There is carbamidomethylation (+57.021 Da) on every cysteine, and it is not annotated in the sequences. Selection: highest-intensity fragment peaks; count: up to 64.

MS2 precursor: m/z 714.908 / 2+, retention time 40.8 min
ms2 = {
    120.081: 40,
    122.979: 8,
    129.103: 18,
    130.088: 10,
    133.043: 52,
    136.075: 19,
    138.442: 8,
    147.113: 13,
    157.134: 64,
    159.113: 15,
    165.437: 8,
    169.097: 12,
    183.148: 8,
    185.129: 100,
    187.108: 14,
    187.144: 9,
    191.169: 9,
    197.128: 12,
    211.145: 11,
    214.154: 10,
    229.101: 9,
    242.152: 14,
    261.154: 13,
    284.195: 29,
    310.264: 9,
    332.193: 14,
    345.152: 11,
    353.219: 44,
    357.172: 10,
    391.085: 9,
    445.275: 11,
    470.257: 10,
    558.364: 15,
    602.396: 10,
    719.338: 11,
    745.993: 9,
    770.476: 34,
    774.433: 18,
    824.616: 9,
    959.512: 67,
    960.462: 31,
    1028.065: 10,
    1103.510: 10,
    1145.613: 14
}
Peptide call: AIVSVGQTDLLANK, 99%
Elemental formula: C62H109N17O21; Explained intensity: 55%; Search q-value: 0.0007; Order not fixed by the main ion series: A1-I2, S4-V5, G6-Q7, T8-D9
Assignments: b2 at 185.129, y9 at 959.512, a2 at 157.134, b4-H2O at 353.219, b3 at 284.195, y1-H2O at 129.103, y7 at 774.433, y5 at 558.364, VS-CO internal at 159.113, y3 at 332.193, VS internal at 187.108, y11 at 1145.613, y1 at 147.113, y2 at 261.154, VS-H2O internal at 169.097, y4 at 445.275, y1-NH3 at 130.088

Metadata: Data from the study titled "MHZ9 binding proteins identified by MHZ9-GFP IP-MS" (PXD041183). The sample derives from Oryza sativa. Seedlings treated with ethylene, proteins extracted in NP-40 IP buffer, GFP-Trap bead immunoprecipitation, elution in SDS loading buffer; LC-MS/MS on a Q Exactive. The sample: material: etiolated seedlings; treatment: ethylene; dose: 10 μL/L; time: 8 h ethylene, 2-day-old seedlings; extract: GFP-Trap immunoprecipitation. Proteins were subjected to digestion with trypsin. The measurements were made on Q Exactive.